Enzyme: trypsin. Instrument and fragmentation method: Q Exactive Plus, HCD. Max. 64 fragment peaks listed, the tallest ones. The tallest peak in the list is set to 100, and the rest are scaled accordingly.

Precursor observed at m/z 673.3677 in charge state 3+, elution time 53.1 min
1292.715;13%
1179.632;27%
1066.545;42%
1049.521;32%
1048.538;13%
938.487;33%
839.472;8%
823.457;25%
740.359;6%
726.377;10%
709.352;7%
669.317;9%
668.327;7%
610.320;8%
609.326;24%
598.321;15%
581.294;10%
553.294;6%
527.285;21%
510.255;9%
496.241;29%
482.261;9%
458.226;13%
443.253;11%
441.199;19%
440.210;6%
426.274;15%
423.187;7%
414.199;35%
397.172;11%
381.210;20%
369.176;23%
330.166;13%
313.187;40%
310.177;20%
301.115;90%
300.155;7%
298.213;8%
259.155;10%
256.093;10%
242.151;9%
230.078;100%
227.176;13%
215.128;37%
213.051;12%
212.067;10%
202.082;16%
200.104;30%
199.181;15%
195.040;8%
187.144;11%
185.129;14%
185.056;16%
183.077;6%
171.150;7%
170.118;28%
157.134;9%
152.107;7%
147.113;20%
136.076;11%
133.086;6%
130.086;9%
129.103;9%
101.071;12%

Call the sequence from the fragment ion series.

The precursor sits at m/z 673.3677 with charge 3+, so the neutral mass is 2017.081 Da.

y series (read from the C-terminus; start 19.018, water plus a proton):
y1 147.113: +128.095 = K
y2 310.177: +163.064 = Y
y3 381.210: +71.033 = A
y4 496.241: +115.031 = D
y5 609.326: +113.085 = L/I
y ion 823.457: +214.131 = a gap (could be L/I + T, in either order)
y ion 938.487: +115.030 = D
y ion 1066.545: +128.058 = Q
y ion 1179.632: +113.087 = L/I
y ion 1292.715: +113.083 = L/I
MH+ - last y ion: 725.37 = residues left unassigned

b series read N-terminus first; origin at a proton (1.007):
b2 230.078: +229.071 = a gap (could be D + N, in either order)
b3 301.115: +71.037 = A
b4 414.199: +113.084 = L/I
b5 527.285: +113.086 = L/I
b6 598.321: +71.036 = A
b7 726.377: +128.056 = Q
b8 839.472: +113.095 = L/I

Putting the steps together: <229.071>ALLAQLLQD<214.131>LDAYK. This is not a full sequence. Mass does not tell L from I, so L stands for either.

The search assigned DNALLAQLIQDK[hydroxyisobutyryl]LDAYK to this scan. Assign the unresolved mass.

229.071: DN, 229.070 by calculation
214.131: K[hydroxyisobutyryl], 214.132 by calculation
The peptide's calculated mass is 2017.073 Da.

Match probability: 90%
Peak identities:
  101.071 Q immonium
  129.103 y1-H2O+
  130.086 y1-NH3+
  136.076 Y immonium
  147.113 y1+
  157.134 int AL-CO
  185.129 int AL
  199.181 int LL-CO
  200.104 int AQ
  202.082 a2+
  212.067 b2-H2O+
  213.051 b2-NH3+
  227.176 int LL
  230.078 b2+
  242.151 int QL
  298.213 int ALL
  300.155 int LDA
  301.115 b3+
  310.177 y2+
  313.187 int LAQ
  330.166 int DK[hydroxyisobutyryl]
  381.210 y3+
  397.172 b4-NH3+
  414.199 b4+
  426.274 int LLAQ
  443.253 int DK[hydroxyisobutyryl]L
  458.226 int QDK[hydroxyisobutyryl]
  496.241 y4+
  510.255 b5-NH3+
  527.285 b5+
  581.294 b6-NH3+
  598.321 b6+
  609.326 y5+
  709.352 b7-NH3+
  726.377 b7+
  823.457 y6+
  839.472 b8+
  938.487 y7+
  1048.538 y8-H2O+
  1049.521 y8-NH3+
  1066.545 y8+
  1179.632 y9+
  1292.715 y10+